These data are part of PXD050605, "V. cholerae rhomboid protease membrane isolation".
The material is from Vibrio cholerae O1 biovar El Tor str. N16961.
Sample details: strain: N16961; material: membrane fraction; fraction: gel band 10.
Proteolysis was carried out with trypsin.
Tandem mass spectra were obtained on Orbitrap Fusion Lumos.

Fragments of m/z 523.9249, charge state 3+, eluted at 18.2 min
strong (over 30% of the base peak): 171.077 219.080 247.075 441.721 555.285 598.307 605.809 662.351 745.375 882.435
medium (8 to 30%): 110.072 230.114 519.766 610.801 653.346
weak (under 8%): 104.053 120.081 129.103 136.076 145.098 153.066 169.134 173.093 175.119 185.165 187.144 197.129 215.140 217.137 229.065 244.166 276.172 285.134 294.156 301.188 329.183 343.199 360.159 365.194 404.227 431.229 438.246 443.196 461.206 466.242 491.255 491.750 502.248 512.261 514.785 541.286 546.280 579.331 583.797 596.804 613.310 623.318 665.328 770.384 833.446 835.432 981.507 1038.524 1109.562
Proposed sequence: DMLTAGVHFGHQTR
Confidence: 99%
Precursor mass error: +0.7 ppm | Matched intensity: 83% | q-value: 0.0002 | Protein: Small ribosomal subunit protein uS2 (rpsB, Q9KPV2) | Organism: Vibrio cholerae | Measured neutral mass: 1568.753 Da
Ion assignments: 104.053 [immonium M]; 110.072 [immonium H]; 120.081 [immonium F]; 145.098 [int. TA-CO]; 173.093 [int. TA]; 175.119 [y1]; 187.144 [int. LT-CO]; 197.129 [int. LT-H2O]; 215.140 [int. LT]; 219.080 [a2]; 229.065 [b2-H2O]; 230.114 [int. QT]; 247.075 [b2]; 285.134 [int. HF]; 294.156 [int. GVH]; 329.183 [int. TAGV]; 343.199 [int. LTAG]; 360.159 [b3]; 365.194 [int. AGVH]; 404.227 [y3]; 441.721 [y7++]; 443.196 [b4-H2O]; 461.206 [b4]; 491.255 [y8++]; 519.766 [y9++]; 541.286 [y4]; 546.280 [y10-H2O++]; 555.285 [y10++]; 596.804 [y11-H2O++]; 598.307 [y5]; 605.809 [y11++]; 653.346 [y12-H2O++]; 662.351 [y12++]; 745.375 [y6]; 882.435 [y7]; 981.507 [y8]; 1038.524 [y9]; 1109.562 [y10]